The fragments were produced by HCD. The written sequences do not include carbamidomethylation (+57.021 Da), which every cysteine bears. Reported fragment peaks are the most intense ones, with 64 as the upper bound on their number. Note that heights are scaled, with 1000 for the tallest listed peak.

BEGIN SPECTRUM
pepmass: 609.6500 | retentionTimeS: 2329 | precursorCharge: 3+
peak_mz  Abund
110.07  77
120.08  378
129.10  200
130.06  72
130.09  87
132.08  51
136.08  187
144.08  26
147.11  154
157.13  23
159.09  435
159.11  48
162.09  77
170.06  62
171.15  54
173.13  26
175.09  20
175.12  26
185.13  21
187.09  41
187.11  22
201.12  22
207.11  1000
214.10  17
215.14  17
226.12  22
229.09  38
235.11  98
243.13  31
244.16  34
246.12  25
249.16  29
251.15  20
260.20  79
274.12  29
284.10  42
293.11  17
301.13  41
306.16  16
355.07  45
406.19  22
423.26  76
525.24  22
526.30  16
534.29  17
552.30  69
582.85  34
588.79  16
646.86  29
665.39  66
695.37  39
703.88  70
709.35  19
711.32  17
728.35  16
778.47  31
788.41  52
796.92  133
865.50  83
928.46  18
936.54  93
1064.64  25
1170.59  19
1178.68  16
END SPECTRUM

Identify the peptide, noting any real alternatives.
SFWNNNKASLIEYIK
Confidence in the match: very high, 99%

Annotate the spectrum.
120.08 is imm(F); 129.10 is y1-H2O; 130.09 is y1-NH3; 136.08 is imm(Y); 147.11 is y1; 159.09 is imm(W); 173.13 is int. SL-CO; 201.12 is int. SL; 207.11 is a2; 215.14 is int. IE-CO; 229.09 is int. NN; 235.11 is b2; 243.13 is int. IE; 260.20 is y2; 293.11 is int. EY; 301.13 is int. WN; 423.26 is y3; 525.24 is b9++; 534.29 is y4-H2O; 552.30 is y4; 646.86 is y11++; 665.39 is y5; 695.37 is y12-NH3++; 703.88 is y12++; 778.47 is y6; 788.41 is y13-NH3++; 796.92 is y13++; 865.50 is y7; 936.54 is y8; 1064.64 is y9; 1178.68 is y10

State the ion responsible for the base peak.
What appears at m/z 207.11 is a2, namely the first 2 residues (SF), charge 1+, minus CO.

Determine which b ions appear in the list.
b2 and b9.